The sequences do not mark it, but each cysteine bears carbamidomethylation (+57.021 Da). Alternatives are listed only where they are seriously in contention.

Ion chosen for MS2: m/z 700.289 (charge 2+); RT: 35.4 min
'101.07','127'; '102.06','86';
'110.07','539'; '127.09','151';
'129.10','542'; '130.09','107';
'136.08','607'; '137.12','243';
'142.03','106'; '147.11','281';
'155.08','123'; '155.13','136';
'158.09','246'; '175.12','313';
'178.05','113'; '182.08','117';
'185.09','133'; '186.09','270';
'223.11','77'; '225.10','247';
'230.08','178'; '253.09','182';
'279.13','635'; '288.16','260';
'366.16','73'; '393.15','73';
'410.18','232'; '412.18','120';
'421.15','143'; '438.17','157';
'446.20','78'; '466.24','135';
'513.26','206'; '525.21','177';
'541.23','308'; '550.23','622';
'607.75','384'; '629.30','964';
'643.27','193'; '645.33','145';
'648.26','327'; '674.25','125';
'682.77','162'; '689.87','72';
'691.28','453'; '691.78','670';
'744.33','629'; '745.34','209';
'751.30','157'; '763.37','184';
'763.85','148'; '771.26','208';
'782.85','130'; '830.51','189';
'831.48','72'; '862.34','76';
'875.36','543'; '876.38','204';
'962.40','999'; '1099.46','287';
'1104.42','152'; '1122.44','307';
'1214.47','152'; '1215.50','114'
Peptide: NADHSMN(+0.98)YQYR
P(correct): 0.99
Mods: deamidation on N7
Formula: C58H82N18O21S
Calculated monoisotopic mass: 1398.5623 Da
Explained intensity: 57%
Cleavages seen: 9 of 10
Taxon: Homo sapiens
Peak annotations: 175.12 y1, 466.24 y3, 629.30 y4, 744.33 y5, 875.36 y6, 962.40 y7, 1099.46 y8, 550.23 y8++, 607.75 y9++, 643.27 y10++, 186.09 b2, 438.17 b4, 525.21 b5, 541.23 y8-H2O++, 421.15 b4-NH3, 158.09 a2, 410.18 a4, 691.28 p-H2O++, 691.78 p-NH3++, 225.10 int. HS, 253.09 int. DH, 101.07 imm Q, 110.07 imm H, 136.08 imm Y

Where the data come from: organism=Homo sapiens. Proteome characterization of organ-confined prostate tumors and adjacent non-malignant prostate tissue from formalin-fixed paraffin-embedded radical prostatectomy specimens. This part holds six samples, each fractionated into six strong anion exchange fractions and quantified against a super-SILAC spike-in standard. The protease here was trypsin. Fragmentation technique: HCD.